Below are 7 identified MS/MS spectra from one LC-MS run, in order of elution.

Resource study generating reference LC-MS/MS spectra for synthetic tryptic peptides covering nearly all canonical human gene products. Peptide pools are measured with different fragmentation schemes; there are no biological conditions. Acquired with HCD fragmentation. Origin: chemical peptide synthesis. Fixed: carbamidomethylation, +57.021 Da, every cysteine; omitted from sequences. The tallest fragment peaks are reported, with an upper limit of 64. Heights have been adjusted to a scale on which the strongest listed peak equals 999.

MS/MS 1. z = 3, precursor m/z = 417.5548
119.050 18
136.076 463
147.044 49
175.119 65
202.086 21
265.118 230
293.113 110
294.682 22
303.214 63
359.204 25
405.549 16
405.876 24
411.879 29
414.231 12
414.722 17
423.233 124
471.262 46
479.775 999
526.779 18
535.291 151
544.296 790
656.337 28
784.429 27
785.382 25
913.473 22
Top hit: YEIQEREKR
Confidence: 99%
PTMs: none | Explained intensity: 93% | Precursor neutral mass: 1249.643 Da
Ions assigned:
119.050 18 ?
136.076 463 imm Y
147.044 49 ?
175.119 65 y1
202.086 21 ?
265.118 230 a2
293.113 110 b2
294.682 22 y4(2+)
303.214 63 y2
359.204 25 y5(2+)
405.549 16 ?
405.876 24 ?
411.879 29 p-17(3+)
414.231 12 y6-18(2+)
414.722 17 y6-17(2+)
423.233 124 y6(2+)
471.262 46 y7-17(2+)
479.775 999 y7(2+)
526.779 18 ?
535.291 151 y8-18(2+)
544.296 790 y8(2+)
656.337 28 ?
784.429 27 ?
785.382 25 ?
913.473 22 ?

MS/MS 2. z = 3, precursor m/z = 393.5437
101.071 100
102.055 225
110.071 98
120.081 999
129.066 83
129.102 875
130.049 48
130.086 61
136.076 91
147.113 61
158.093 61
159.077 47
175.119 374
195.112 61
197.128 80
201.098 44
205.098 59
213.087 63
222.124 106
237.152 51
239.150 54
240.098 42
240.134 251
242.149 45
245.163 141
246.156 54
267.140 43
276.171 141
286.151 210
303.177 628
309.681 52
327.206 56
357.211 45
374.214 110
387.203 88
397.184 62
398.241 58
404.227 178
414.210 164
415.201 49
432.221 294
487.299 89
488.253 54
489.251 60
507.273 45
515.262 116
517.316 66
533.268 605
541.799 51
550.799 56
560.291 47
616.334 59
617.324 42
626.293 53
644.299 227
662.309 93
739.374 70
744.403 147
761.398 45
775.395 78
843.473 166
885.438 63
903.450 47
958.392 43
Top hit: FKQLETEQR
Confidence: 99%
PTMs: none | Explained intensity: 56% | Precursor neutral mass: 1177.609 Da
Ions assigned:
101.071 100 imm Q
102.055 225 imm E
110.071 98 ?
120.081 999 imm F
129.066 83 ?
129.102 875 ?
130.049 48 ?
130.086 61 ?
136.076 91 ?
147.113 61 ?
158.093 61 y1-17
159.077 47 ?
175.119 374 y1
195.112 61 ?
197.128 80 ?
201.098 44 ?
205.098 59 ?
213.087 63 ?
222.124 106 ?
237.152 51 ?
239.150 54 ?
240.098 42 ?
240.134 251 ?
242.149 45 int QL
245.163 141 ?
246.156 54 ?
267.140 43 y4(2+)
276.171 141 b2
286.151 210 y2-17
303.177 628 y2
309.681 52 ?
327.206 56 ?
357.211 45 ?
374.214 110 ?
387.203 88 b3-17
397.184 62 ?
398.241 58 ?
404.227 178 b3
414.210 164 y3-18
415.201 49 ?
432.221 294 y3
487.299 89 ?
488.253 54 ?
489.251 60 ?
507.273 45 y8-18(2+)
515.262 116 y4-18
517.316 66 b4
533.268 605 y4
541.799 51 ?
550.799 56 ?
560.291 47 ?
616.334 59 ?
617.324 42 ?
626.293 53 ?
644.299 227 y5-18
662.309 93 y5
739.374 70 ?
744.403 147 ?
761.398 45 ?
775.395 78 y6
843.473 166 ?
885.438 63 y7-18
903.450 47 y7
958.392 43 ?

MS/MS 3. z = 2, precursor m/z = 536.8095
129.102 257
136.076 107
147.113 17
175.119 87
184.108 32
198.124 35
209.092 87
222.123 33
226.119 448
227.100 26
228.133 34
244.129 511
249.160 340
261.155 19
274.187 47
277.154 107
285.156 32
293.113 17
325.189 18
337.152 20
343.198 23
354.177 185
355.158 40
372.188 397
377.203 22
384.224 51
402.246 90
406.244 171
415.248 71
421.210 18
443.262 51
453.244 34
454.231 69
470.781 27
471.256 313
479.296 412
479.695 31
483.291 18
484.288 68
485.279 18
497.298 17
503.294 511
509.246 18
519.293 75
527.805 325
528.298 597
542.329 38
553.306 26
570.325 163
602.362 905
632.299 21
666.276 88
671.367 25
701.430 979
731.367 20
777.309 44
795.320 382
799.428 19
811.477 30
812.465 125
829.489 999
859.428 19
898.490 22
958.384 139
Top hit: DKQVVTQVR
Confidence: 99%
PTMs: none | Explained intensity: 79% | Precursor neutral mass: 1071.604 Da
Ions assigned:
129.102 257 ?
136.076 107 ?
147.113 17 ?
175.119 87 y1
184.108 32 ?
198.124 35 ?
209.092 87 ?
222.123 33 ?
226.119 448 b2-18
227.100 26 b2-17
228.133 34 int QV
244.129 511 b2
249.160 340 ?
261.155 19 ?
274.187 47 y2
277.154 107 b5-17(2+)
285.156 32 ?
293.113 17 ?
325.189 18 ?
337.152 20 ?
343.198 23 ?
354.177 185 b3-18
355.158 40 b3-17
372.188 397 b3
377.203 22 ?
384.224 51 ?
402.246 90 y3
406.244 171 y7-18(2+)
415.248 71 y7(2+)
421.210 18 ?
443.262 51 a4
453.244 34 b4-18
454.231 69 b4-17
470.781 27 y8-17(2+)
471.256 313 b4
479.296 412 y8(2+)
479.695 31 ?
483.291 18 ?
484.288 68 ?
485.279 18 y4-18
497.298 17 ?
503.294 511 y4
509.246 18 ?
519.293 75 ?
527.805 325 p-18(2+)
528.298 597 p-17(2+)
542.329 38 a5
553.306 26 ?
570.325 163 b5
602.362 905 y5
632.299 21 ?
666.276 88 ?
671.367 25 b6
701.430 979 y6
731.367 20 ?
777.309 44 ?
795.320 382 ?
799.428 19 b7
811.477 30 y7-18
812.465 125 y7-17
829.489 999 y7
859.428 19 ?
898.490 22 ?
958.384 139 ?

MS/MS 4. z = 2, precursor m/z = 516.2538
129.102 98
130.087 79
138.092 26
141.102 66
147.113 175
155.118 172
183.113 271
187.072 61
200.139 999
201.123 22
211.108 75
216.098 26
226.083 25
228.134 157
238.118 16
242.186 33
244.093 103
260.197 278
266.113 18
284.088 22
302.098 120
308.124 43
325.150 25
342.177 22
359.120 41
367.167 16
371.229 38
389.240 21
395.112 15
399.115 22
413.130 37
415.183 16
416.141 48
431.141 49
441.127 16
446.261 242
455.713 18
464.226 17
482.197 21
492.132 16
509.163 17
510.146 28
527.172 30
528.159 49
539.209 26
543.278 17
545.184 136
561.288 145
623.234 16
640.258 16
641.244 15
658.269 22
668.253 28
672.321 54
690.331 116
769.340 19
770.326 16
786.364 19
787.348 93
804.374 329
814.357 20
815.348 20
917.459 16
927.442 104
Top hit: NLNEDGEIK
Confidence: 99%
PTMs: none | Explained intensity: 72% | Precursor neutral mass: 1030.493 Da
Ions assigned:
129.102 98 y1-18
130.087 79 y1-17
138.092 26 ?
141.102 66 ?
147.113 175 y1
155.118 172 ?
183.113 271 ?
187.072 61 int GE
200.139 999 a2
201.123 22 ?
211.108 75 b2-17
216.098 26 int NE-28
226.083 25 int NE-18
228.134 157 b2
238.118 16 ?
242.186 33 y2-18
244.093 103 int NE
260.197 278 y2
266.113 18 ?
284.088 22 int EDG-18
302.098 120 int EDG
308.124 43 ?
325.150 25 b3-17
342.177 22 b3
359.120 41 int NED
367.167 16 ?
371.229 38 y3-18
389.240 21 y3
395.112 15 ?
399.115 22 ?
413.130 37 ?
415.183 16 int DGEI
416.141 48 int NEDG
431.141 49 int EDGE
441.127 16 ?
446.261 242 y4
455.713 18 ?
464.226 17 ?
482.197 21 ?
492.132 16 ?
509.163 17 ?
510.146 28 ?
527.172 30 ?
528.159 49 ?
539.209 26 ?
543.278 17 y5-18
545.184 136 ?
561.288 145 y5
623.234 16 ?
640.258 16 ?
641.244 15 ?
658.269 22 ?
668.253 28 ?
672.321 54 y6-18
690.331 116 y6
769.340 19 ?
770.326 16 ?
786.364 19 y7-18
787.348 93 y7-17
804.374 329 y7
814.357 20 ?
815.348 20 ?
917.459 16 y8
927.442 104 ?

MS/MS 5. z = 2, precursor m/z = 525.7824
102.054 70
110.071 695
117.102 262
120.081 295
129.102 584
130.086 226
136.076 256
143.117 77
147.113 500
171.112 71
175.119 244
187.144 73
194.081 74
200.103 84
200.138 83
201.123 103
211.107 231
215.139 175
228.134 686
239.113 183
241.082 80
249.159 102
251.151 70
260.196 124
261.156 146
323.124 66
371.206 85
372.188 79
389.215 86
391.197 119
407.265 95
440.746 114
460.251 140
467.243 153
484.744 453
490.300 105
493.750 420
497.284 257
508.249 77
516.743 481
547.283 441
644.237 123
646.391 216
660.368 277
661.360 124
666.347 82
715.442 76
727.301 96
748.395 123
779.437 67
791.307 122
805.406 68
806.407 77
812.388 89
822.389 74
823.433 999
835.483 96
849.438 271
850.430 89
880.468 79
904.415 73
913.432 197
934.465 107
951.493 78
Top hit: VQYLSAQNK
Confidence: 99%
PTMs: none | Explained intensity: 44% | Precursor neutral mass: 1049.550 Da
Ions assigned:
102.054 70 ?
110.071 695 ?
117.102 262 ?
120.081 295 ?
129.102 584 y1-18
130.086 226 y1-17
136.076 256 imm Y
143.117 77 ?
147.113 500 y1
171.112 71 ?
175.119 244 ?
187.144 73 ?
194.081 74 ?
200.103 84 ?
200.138 83 a2
201.123 103 ?
211.107 231 b2-17
215.139 175 ?
228.134 686 b2
239.113 183 ?
241.082 80 ?
249.159 102 ?
251.151 70 ?
260.196 124 ?
261.156 146 y2
323.124 66 ?
371.206 85 y3-18
372.188 79 y3-17
389.215 86 y3
391.197 119 b3
407.265 95 ?
440.746 114 ?
460.251 140 y4
467.243 153 y8-18(2+)
484.744 453 ?
490.300 105 ?
493.750 420 ?
497.284 257 ?
508.249 77 ?
516.743 481 ?
547.283 441 y5
644.237 123 ?
646.391 216 ?
660.368 277 y6
661.360 124 ?
666.347 82 ?
715.442 76 ?
727.301 96 ?
748.395 123 ?
779.437 67 ?
791.307 122 ?
805.406 68 ?
806.407 77 y7-17
812.388 89 ?
822.389 74 ?
823.433 999 y7
835.483 96 ?
849.438 271 ?
850.430 89 ?
880.468 79 ?
904.415 73 ?
913.432 197 ?
934.465 107 y8-17
951.493 78 y8

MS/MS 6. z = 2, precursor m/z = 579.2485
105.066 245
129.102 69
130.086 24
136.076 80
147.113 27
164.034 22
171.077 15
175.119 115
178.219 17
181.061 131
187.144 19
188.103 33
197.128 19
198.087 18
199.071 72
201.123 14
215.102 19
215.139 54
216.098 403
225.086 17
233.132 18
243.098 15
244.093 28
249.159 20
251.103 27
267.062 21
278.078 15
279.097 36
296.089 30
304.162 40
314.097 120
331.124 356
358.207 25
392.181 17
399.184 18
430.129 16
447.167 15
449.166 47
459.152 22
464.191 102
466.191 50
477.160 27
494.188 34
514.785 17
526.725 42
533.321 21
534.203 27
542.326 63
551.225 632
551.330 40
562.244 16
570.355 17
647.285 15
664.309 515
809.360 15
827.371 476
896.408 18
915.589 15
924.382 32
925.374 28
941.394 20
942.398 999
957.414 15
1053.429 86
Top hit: SQDYLSCER
Confidence: 99%
PTMs: only the fixed ones | Explained intensity: 79% | Precursor neutral mass: 1156.482 Da
Ions assigned:
105.066 245 ?
129.102 69 ?
130.086 24 ?
136.076 80 imm Y
147.113 27 ?
164.034 22 ?
171.077 15 ?
175.119 115 y1
178.219 17 ?
181.061 131 ?
187.144 19 ?
188.103 33 a2
197.128 19 ?
198.087 18 b2-18
199.071 72 b2-17
201.123 14 int LS
215.102 19 ?
215.139 54 ?
216.098 403 b2
225.086 17 ?
233.132 18 ?
243.098 15 ?
244.093 28 int QD
249.159 20 ?
251.103 27 int DY-28
267.062 21 ?
278.078 15 ?
279.097 36 int DY
296.089 30 ?
304.162 40 y2
314.097 120 b3-17
331.124 356 b3
358.207 25 ?
392.181 17 int DYL
399.184 18 ?
430.129 16 ?
447.167 15 y3-17
449.166 47 ?
459.152 22 ?
464.191 102 y3
466.191 50 a4
477.160 27 b4-17
494.188 34 b4
514.785 17 ?
526.725 42 y8-18(2+)
533.321 21 ?
534.203 27 y4-17
542.326 63 ?
551.225 632 y4
551.330 40 ?
562.244 16 ?
570.355 17 ?
647.285 15 y5-17
664.309 515 y5
809.360 15 y6-18
827.371 476 y6
896.408 18 ?
915.589 15 ?
924.382 32 y7-18
925.374 28 y7-17
941.394 20 ?
942.398 999 y7
957.414 15 ?
1053.429 86 y8-17

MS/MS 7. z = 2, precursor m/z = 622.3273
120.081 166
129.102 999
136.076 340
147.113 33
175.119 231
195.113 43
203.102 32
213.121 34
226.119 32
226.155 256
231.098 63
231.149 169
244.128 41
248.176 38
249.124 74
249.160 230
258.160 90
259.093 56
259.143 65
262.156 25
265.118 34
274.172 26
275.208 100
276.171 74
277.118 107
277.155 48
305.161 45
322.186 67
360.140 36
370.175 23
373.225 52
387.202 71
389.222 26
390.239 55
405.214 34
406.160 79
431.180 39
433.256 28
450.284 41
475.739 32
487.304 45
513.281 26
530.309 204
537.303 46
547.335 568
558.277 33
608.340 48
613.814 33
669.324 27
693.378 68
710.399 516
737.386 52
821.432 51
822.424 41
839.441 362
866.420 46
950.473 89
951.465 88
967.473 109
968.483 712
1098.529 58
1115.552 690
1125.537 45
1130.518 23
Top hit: KFEEYPKFR
Confidence: 99%
PTMs: none | Explained intensity: 69% | Precursor neutral mass: 1242.640 Da
Ions assigned:
120.081 166 imm F
129.102 999 ?
136.076 340 imm Y
147.113 33 ?
175.119 231 y1
195.113 43 ?
203.102 32 ?
213.121 34 ?
226.119 32 ?
226.155 256 int PK
231.098 63 int EE-28
231.149 169 ?
244.128 41 ?
248.176 38 a2
249.124 74 int FE-28
249.160 230 ?
258.160 90 b2-18
259.093 56 int EE
259.143 65 b2-17
262.156 25 ?
265.118 34 ?
274.172 26 y4(2+)
275.208 100 ?
276.171 74 b2
277.118 107 int FE
277.155 48 ?
305.161 45 y2-17
322.186 67 y2
360.140 36 ?
370.175 23 ?
373.225 52 int PKF
387.202 71 b3-18
389.222 26 ?
390.239 55 ?
405.214 34 b3
406.160 79 int FEE
431.180 39 ?
433.256 28 y3-17
450.284 41 y3
475.739 32 y7-18(2+)
487.304 45 ?
513.281 26 ?
530.309 204 y4-17
537.303 46 ?
547.335 568 y4
558.277 33 y8(2+)
608.340 48 ?
613.814 33 p-17(2+)
669.324 27 ?
693.378 68 y5-17
710.399 516 y5
737.386 52 ?
821.432 51 y6-18
822.424 41 ?
839.441 362 y6
866.420 46 ?
950.473 89 y7-18
951.465 88 y7-17
967.473 109 ?
968.483 712 y7
1098.529 58 y8-17
1115.552 690 y8
1125.537 45 ?
1130.518 23 ?